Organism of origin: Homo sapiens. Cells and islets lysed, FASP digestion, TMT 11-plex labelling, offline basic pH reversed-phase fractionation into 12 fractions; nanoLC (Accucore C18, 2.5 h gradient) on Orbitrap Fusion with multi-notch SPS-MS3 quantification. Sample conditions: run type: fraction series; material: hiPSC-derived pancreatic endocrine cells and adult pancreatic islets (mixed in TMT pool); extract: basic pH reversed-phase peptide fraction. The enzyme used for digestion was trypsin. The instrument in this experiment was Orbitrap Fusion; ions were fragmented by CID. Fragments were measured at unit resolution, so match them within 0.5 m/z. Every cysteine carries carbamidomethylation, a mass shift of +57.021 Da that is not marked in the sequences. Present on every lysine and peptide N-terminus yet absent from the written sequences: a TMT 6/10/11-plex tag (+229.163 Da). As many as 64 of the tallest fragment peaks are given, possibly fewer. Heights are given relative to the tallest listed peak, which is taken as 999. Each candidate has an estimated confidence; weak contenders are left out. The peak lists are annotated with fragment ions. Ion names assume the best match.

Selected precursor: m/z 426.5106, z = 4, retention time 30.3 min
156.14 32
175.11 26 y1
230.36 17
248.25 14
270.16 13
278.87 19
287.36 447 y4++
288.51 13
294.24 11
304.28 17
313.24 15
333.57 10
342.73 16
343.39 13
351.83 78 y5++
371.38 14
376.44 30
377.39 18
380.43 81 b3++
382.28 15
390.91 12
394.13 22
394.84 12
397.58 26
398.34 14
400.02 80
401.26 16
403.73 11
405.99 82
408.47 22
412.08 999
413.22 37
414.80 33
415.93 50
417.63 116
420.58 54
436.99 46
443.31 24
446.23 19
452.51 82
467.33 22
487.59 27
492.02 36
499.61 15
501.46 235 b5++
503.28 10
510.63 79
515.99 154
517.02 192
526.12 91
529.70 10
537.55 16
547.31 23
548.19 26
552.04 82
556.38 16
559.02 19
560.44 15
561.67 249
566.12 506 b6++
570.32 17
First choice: KATIEELRER [almost certain]
Elemental formula: C68[13C]8H133N19[15N]2O22
Matched intensity: 31%
Bond coverage: 4 of 9
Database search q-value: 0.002